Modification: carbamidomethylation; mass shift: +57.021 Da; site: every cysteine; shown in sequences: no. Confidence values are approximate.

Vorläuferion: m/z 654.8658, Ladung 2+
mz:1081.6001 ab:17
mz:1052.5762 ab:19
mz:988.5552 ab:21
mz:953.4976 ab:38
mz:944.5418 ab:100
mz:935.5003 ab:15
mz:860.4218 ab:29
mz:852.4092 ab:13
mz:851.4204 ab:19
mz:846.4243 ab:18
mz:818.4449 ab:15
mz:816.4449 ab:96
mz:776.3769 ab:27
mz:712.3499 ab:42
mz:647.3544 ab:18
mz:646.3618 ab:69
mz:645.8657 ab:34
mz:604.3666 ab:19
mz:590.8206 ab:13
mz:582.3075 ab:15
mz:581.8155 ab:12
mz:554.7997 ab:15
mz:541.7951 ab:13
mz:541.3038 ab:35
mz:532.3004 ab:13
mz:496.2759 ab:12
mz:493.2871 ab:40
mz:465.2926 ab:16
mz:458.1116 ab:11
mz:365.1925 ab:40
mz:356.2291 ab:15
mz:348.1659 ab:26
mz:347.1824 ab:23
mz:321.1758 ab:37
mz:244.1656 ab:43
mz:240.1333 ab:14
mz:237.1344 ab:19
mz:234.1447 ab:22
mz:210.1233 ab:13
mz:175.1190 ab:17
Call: KQVHPDIGISSK (secure, 99%)
Modified residues: none
Elemental formula: C57H97N17O18
Precursor mass error: -2.1 ppm
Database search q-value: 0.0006
Measured neutral mass: 1307.717 Da
Peak annotations: y2 at 234.1447, y3 at 321.1758, y6 at 604.3666, y8 at 816.4449, y9 at 953.4976, y10 at 1052.5762, y11++ at 590.8206, b3 at 356.2291, b4 at 493.2871, b7 at 818.4449, b9 at 988.5552, b11++ at 581.8155, y9-H2O at 935.5003, y11-NH3++ at 582.3075, b2-NH3 at 240.1333, a4 at 465.2926, precursor-H2O++ at 645.8657, internal-VH at 237.1344, internal-QVH at 365.1925, internal-PDIGI at 496.2759

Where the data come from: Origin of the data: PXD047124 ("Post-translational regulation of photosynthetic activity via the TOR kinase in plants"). Sample organism: Nicotiana benthamiana. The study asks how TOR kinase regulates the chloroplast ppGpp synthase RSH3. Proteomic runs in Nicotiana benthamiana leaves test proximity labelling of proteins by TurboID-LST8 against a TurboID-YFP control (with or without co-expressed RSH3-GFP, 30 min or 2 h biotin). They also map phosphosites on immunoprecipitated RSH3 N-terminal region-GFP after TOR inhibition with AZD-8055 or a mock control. Digested with trypsin. Acquisition details: instrument Q Exactive, fragmentation HCD.